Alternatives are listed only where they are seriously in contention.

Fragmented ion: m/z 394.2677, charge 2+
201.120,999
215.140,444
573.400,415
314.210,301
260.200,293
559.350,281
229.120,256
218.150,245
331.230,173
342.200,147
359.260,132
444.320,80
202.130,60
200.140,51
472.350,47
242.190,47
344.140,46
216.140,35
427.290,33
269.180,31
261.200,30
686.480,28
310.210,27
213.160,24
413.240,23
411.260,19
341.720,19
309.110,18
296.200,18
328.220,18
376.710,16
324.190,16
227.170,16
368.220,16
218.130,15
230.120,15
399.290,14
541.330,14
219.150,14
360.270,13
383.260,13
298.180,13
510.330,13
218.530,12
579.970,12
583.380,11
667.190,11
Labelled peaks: y2 (260.200) | y3 (359.260) | y4 (472.350) | y5 (573.400) | y6 (686.480) | b2 (215.140) | b3-H2O (298.180) | b4-H2O (411.260) | b5-H2O (510.330) | internal-TLV-H2O (296.200) | internal-TLV (314.210) | internal-ITLV (427.290)
Proposed peptide: TITLVLK
P(correct): 99%
Modifications: none; Molecular formula: C37H70N8O10; Calculated monoisotopic mass: 786.5215 Da; Matched intensity: 38%; Bond coverage: 5 of 6; Stretches of unproven order: L6-K7

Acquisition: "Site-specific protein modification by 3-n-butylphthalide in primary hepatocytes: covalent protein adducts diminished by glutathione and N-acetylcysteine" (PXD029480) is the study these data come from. Sample from Rattus norvegicus. The sample was digested using trypsin. Analysis was carried out on Q Exactive HF-X.